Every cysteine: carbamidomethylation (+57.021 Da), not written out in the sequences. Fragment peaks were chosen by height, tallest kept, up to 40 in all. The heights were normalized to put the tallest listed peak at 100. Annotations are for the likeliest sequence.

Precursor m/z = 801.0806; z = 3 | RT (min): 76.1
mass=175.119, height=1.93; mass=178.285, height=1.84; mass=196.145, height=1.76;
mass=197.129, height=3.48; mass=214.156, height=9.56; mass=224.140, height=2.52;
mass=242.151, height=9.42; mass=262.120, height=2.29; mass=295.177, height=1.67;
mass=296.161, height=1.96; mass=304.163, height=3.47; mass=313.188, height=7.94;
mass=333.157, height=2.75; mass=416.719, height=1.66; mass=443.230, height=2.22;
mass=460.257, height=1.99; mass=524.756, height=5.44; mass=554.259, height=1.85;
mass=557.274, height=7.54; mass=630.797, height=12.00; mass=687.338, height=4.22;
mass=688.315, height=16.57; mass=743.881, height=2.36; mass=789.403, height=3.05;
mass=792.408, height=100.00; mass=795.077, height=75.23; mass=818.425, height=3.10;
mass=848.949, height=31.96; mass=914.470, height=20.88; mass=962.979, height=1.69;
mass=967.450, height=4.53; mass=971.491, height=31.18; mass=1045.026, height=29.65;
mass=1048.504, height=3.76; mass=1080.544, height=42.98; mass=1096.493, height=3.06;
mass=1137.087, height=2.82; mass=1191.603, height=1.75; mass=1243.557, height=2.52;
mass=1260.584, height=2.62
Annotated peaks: 175.12 (y1), 304.16 (y2), 416.72 (y7^2+), 1048.50 (y9), 524.76 (y9^2+), 1260.58 (y11), 630.80 (y11^2+), 687.34 (y12^2+), 743.88 (y13^2+), 792.41 (y14^2+), 848.95 (y15^2+), 914.47 (y16^2+), 971.49 (y17^2+), 1045.03 (y18^2+), 1080.54 (y19^2+), 1137.09 (y20^2+), 242.15 (b2), 313.19 (b3), 460.26 (b4), 818.43 (b7), 1243.56 (y11-NH3), 962.98 (y17-NH3^2+), 224.14 (b2-H2O), 295.18 (b3-H2O), 296.16 (b3-NH3), 443.23 (b4-NH3), 557.27 (b5-NH3), 688.32 (b6-NH3), 214.16 (a2), 795.08 (precursor-H2O^3+), 262.12 (int(FN)), 333.16 (int(AFN))
Candidate: QLAFNMLPLLPDSEGSVREER [almost certain, 99%]
Elemental formula: C104H169N29O34S
Precursor error: +3.8 ppm
Intensity explained: 95%
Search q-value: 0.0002
Protein match: USG-1 protein (usg, P08390)
Species: Escherichia coli
Observed mass: 2400.220 Da

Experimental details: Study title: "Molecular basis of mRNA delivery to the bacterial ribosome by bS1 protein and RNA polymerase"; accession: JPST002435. The sample was prepared from Escherichia coli. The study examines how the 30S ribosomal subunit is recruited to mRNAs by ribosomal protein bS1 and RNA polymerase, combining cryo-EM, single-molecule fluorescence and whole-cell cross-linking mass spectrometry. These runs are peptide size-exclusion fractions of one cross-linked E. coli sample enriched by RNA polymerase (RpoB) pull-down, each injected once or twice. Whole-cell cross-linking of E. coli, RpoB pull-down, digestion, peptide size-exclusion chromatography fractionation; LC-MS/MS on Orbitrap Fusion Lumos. Recorded for this sample: fraction: peptide SEC fraction 8. The digest was prepared with trypsin. Fragmentation was carried out by HCD, with Orbitrap Fusion Lumos as the instrument.